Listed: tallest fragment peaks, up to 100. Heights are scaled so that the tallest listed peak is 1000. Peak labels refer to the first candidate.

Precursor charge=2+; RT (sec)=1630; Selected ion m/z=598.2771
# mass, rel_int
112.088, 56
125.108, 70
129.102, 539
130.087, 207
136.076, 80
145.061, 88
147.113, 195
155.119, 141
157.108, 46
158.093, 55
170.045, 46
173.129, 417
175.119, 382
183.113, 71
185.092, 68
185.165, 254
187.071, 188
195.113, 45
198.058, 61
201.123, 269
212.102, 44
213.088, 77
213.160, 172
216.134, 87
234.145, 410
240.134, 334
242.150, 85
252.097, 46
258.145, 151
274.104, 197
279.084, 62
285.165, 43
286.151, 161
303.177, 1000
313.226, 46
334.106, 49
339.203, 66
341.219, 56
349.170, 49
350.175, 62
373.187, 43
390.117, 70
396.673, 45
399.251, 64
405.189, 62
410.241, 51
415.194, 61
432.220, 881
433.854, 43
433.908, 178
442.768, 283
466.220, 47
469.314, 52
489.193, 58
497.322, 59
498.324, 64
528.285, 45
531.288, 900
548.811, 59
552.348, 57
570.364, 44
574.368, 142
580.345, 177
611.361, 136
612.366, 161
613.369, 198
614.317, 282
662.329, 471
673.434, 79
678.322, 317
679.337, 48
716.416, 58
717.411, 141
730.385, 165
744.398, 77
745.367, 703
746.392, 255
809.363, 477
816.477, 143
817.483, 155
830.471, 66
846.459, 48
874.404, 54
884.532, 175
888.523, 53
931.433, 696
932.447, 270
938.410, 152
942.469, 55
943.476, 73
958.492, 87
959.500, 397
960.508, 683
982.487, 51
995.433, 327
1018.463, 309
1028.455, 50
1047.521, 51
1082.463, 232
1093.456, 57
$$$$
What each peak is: 175.119 = y1 +R | 303.177 = y2 +Q | 432.220 = y3 +E | 531.288 = y4 +V | 662.329 = y5 +M | 809.363 = y6 +M(+15.99) | 405.189 = y6++ | 938.410 = y7 +E | 995.433 = y8 +G | 1082.463 = y9 +S | 201.123 = b2 +LS | 258.145 = b3 +G | 157.108 = y1-H2O | 158.093 = y1-NH3 | 285.165 = y2-H2O | 286.151 = y2-NH3 | 415.194 = y3-NH3 | 745.367 = y6-CH4SO | 373.187 = y6-CH4SO++ | 396.673 = y6-NH3++ | 874.404 = y7-CH4SO | 931.433 = y8-CH4SO | 1018.463 = y9-CH4SO | 183.113 = b2-H2O | 240.134 = b3-H2O | 173.129 = a2 | 274.104 = int. SGE | 334.106 = int. GEM(+15.99) | 112.088 = imm(R-NH3)
ID: LSGEM(+15.99)MVEQR (tentative) / LSGEMM(+15.99)VEQR (tentative)
Localization is not certain.
Measured neutral mass: 1194.540 Da

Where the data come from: Sample source (organism): Homo sapiens. Fragmentation = HCD.